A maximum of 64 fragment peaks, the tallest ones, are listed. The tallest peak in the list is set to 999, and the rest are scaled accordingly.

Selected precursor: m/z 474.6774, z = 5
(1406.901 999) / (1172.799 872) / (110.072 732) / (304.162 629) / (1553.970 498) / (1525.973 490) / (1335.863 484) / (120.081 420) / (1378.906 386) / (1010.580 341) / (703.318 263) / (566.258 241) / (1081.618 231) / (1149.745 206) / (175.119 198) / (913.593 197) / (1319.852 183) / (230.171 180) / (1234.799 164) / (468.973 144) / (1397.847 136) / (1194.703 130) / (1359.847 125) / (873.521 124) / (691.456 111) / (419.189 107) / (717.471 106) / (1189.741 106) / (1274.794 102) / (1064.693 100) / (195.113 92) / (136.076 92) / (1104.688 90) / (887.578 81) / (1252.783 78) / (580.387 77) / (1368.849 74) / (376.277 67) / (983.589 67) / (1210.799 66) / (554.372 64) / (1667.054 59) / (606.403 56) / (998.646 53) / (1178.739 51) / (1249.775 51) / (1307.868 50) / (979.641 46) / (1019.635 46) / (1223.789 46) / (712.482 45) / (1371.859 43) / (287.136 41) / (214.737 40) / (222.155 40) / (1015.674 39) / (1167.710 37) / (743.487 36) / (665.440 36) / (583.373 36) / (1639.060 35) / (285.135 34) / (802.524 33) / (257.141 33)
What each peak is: 1406.901 (b_6) | 1172.799 (b_4) | 110.072 (immonium H) | 304.162 (y_2) | 1553.970 (b_7) | 1525.973 (a_7) | 1335.863 (b_5) | 120.081 (immonium F) | 1378.906 (a_6) | 703.318 (y_5) | 566.258 (y_4) | 175.119 (y_1) | 230.171 (cleaved tag) | 419.189 (y_3) | 136.076 (immonium Y) | 1667.054 (b_8) | 1307.868 (a_5) | 287.136 (y_2-NH3) | 1639.060 (a_8) | 285.135 (int(HF)) | 257.141 (int(HF-CO))
Candidates, best first: {"[+229.1629]-K[+229.1629]LK[+229.1629]DYAFIHFDER": 0.99}
Mods: a TMT 6/10/11-plex tag on the N-terminus, a TMT 6/10/11-plex tag on K1 and a TMT 6/10/11-plex tag on K3
Calculated monoisotopic mass: 2368.3512 Da
Mass error: -0.2 ppm
Explained intensity: 63%
Cleavages seen: 9 of 12
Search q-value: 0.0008
Neutral mass: 2368.351 Da

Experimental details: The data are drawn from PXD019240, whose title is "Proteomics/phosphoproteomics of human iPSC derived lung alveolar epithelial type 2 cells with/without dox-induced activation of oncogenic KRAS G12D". This one is from Homo sapiens. Experimental condition: strain: iPSC line with NKX2-1 GFP and SFTPC tdTomato reporters; material: iPSC-derived alveolar epithelial type 2 cells; genotype: doxycycline-inducible KRAS G12D in AAVS1; extract: whole proteome; tmt mix: doxycycline vs vehicle. Digested with trypsin. For these measurements the instrument was Q Exactive HF-X. The peak lists were processed by MaxQuant, which moves fragments of known charge to their 1+ m/z.